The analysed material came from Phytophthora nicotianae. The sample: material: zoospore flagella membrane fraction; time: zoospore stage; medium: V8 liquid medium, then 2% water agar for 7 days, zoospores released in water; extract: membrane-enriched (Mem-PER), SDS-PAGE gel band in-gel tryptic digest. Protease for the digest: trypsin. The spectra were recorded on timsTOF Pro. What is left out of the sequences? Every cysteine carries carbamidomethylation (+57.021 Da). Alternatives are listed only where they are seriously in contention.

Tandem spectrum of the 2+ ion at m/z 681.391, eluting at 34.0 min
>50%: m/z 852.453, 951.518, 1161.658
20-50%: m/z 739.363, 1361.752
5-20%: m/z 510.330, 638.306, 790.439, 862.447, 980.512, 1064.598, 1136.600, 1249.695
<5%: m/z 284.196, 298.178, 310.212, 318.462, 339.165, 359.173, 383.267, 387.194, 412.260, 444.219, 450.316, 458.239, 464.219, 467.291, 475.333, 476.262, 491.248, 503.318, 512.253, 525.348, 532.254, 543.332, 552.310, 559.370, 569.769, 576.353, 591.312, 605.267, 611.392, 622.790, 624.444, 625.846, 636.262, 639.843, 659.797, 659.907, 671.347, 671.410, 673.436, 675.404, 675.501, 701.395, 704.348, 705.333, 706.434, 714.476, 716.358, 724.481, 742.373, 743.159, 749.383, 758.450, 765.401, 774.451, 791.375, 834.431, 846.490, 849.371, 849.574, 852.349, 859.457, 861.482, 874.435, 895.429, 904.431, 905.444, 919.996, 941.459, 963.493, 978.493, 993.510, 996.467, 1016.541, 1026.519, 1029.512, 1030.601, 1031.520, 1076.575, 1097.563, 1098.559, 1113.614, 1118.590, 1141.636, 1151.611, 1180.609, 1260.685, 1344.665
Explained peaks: {"491.248": "y4", "739.363": "y6 +TF", "852.453": "y7 +I", "951.518": "y8 +V", "476.262": "y8++", "1064.598": "y9 +L", "1161.658": "y10 +P", "298.178": "b3 +SLP", "510.330": "b5 +LV", "387.194": "y3-NH3", "834.431": "y7-H2O", "310.212": "int PLV", "464.219": "int TFSQ", "671.410": "int PLVITF"}
Peptide candidates:
1. SLPLVITFSQEK, very strong, 99%
PTMs: none | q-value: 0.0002 | Neutral mass: 1360.767 Da | Stretches of unproven order: S1-L2, T7-F8, S9-K12